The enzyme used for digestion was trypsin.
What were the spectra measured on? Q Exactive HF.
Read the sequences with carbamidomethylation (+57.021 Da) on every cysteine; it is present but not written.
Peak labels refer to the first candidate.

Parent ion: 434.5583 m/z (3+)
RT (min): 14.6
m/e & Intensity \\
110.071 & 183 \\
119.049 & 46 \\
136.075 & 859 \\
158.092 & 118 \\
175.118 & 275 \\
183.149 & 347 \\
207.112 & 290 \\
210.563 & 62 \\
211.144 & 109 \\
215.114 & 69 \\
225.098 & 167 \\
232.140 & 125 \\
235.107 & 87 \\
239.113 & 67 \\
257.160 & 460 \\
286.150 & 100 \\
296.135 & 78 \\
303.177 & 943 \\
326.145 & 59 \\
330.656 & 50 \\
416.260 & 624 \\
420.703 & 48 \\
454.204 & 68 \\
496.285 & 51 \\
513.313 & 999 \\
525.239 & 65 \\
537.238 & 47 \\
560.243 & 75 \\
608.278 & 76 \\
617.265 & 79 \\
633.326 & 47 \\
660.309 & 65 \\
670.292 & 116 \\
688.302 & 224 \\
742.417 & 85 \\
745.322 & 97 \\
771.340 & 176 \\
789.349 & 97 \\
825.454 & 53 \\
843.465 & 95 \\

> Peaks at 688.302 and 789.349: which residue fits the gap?
The gap is 101.047, which matches threonine (T), residue mass 101.048.

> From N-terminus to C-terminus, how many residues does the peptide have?
Peptide length = 13 residues.

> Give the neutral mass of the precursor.
In daltons, 1300.653, from (m/z − 1.00728) × 3.

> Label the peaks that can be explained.
mz,ion
175.118,y1
232.140,y2
303.177,y3
416.260,y4
513.313,y5
257.160,y5^2+
742.417,y8
843.465,y9
235.107,b2
560.243,b5
617.265,b6
688.302,b7
789.349,b8
158.092,y1-NH3
215.114,y2-NH3
286.150,y3-NH3
496.285,y5-NH3
825.454,y9-H2O
670.292,b7-H2O
771.340,b8-H2O
207.112,a2
660.309,a7
183.149,PI-CO internal
211.144,PI internal
225.098,SH internal
239.113,HT internal
296.135,ASH internal
326.145,SHT internal
110.071,imm H
136.075,imm Y

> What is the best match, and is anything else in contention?
* YASHTGATPIAGR (99%)

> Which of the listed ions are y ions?
y1, y2, y3, y4, y5, y8 and y9.